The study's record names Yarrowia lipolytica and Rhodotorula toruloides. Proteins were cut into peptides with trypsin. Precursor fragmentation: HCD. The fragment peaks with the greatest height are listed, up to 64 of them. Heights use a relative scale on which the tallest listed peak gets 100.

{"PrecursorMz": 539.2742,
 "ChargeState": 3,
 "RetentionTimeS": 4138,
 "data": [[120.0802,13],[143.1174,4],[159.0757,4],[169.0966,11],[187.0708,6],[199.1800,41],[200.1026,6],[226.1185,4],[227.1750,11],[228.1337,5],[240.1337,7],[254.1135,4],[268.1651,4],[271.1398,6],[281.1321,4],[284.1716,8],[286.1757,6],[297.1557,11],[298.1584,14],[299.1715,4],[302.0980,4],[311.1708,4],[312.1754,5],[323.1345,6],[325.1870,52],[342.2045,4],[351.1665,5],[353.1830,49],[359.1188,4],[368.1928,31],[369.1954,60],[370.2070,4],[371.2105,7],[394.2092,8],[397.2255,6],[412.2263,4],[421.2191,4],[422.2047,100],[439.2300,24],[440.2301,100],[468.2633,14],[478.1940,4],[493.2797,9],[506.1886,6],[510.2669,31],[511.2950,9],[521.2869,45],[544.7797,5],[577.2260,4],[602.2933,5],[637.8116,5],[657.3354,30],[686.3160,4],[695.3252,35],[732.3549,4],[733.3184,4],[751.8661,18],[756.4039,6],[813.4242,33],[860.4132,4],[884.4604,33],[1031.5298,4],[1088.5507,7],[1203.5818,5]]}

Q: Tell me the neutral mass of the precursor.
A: Mass (neutral) 1614.801 Da, computed as (m/z − 1.00728) × 3.

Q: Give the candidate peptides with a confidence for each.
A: ILDADGFAGVFPEHK 99%

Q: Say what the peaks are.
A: 284.17 is y2 +HK, 510.27 is y4 +PE, 657.34 is y5 +F, 756.40 is y6 +V, 813.42 is y7 +G, 884.46 is y8 +A, 1031.53 is y9 +F, 1088.55 is y10 +G, 544.78 is y10 2+, 602.29 is y11 2+ +D, 637.81 is y12 2+ +A, 695.33 is y13 2+ +D, 751.87 is y14 2+ +L, 227.18 is b2 +IL, 342.20 is b3 +D, 732.35 is b7, 860.41 is b9 +AG, 686.32 is y13-H2O 2+, 199.18 is a2, 228.13 is internal-AGV, 302.10 is internal-DAD, 359.12 is internal-DADG, 120.08 is imm. F

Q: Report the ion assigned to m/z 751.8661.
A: The identity of the m/z 751.8661 peak is y14 2+: the last 14 residues (LDADGFAGVFPEHK), charge 2+.